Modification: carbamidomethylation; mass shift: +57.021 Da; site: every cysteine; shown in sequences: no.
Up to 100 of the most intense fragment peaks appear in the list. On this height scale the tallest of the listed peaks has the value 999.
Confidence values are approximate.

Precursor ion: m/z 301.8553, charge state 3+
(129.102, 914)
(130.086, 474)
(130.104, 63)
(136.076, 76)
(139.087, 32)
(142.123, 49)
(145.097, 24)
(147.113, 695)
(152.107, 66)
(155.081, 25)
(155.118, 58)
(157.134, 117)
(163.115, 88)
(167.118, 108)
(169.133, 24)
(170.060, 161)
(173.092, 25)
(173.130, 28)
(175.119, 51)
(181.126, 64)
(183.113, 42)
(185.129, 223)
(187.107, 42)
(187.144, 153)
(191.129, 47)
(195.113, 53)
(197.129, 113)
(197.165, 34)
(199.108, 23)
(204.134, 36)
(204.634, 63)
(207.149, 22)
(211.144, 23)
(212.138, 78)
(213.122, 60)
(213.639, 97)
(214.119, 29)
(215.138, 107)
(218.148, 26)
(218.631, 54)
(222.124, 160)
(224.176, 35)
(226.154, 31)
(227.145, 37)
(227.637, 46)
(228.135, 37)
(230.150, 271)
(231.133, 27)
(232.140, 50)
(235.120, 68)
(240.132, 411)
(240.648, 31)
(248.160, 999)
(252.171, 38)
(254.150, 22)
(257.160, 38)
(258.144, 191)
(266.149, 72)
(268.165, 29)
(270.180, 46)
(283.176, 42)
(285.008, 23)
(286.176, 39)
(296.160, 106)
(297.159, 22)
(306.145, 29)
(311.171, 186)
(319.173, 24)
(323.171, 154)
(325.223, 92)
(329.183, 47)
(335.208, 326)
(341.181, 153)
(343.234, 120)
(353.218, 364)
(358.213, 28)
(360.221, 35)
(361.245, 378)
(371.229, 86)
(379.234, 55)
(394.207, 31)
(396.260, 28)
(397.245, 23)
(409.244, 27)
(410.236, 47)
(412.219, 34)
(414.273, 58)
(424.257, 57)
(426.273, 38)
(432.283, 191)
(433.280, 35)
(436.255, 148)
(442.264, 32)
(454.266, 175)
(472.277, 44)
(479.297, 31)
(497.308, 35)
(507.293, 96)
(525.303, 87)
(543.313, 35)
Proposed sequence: EKLTALTK
Reliability: 99%
Modifications: none | Elemental formula: C40H74N10O13 | Monoisotopic mass: 902.5437 Da | Precursor mass error: +0.4 ppm | Matched intensity: 61% | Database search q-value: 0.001 | From protein: Apolipoprotein B-100 (APOB, P04114) | Neutral mass: 902.544 Da
Explained peaks:
m/z 147.113: y_1
m/z 248.160: y_2
m/z 361.245: y_3
m/z 181.126: y_3^2
m/z 432.283: y_4
m/z 258.144: b_2
m/z 371.229: b_3
m/z 472.277: b_4
m/z 543.313: b_5
m/z 129.102: y_1-H2O
m/z 130.086: y_1-NH3
m/z 231.133: y_2-NH3
m/z 414.273: y_4-H2O
m/z 240.132: b_2-H2O
m/z 353.218: b_3-H2O
m/z 454.266: b_4-H2O
m/z 227.637: b_4-H2O^2
m/z 525.303: b_5-H2O
m/z 230.150: a_2
m/z 343.234: a_3
m/z 145.097: int. TA-CO
m/z 155.081: int. TA-H2O
m/z 157.134: int. AL-CO
m/z 173.092: int. TA
m/z 185.129: int. AL
m/z 187.144: int. LT-CO
m/z 197.129: int. LT-H2O
m/z 215.138: int. LT
m/z 268.165: int. LTA-H2O
m/z 286.176: int. LTA
m/z 130.104: y_1-H2O iso1

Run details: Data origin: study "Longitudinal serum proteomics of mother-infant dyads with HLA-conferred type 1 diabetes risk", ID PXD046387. The biological material was derived from Homo sapiens. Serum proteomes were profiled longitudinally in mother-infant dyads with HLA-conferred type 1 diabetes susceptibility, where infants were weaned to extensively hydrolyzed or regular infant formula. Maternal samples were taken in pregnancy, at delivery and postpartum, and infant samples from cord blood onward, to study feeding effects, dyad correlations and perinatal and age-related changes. Conditions of this sample: material: serum; clinical group: HLA-conferred type 1 diabetes risk; time: time of delivery. enzyme=trypsin. The mass spectrometer used was Q Exactive HF, with HCD as the fragmentation method.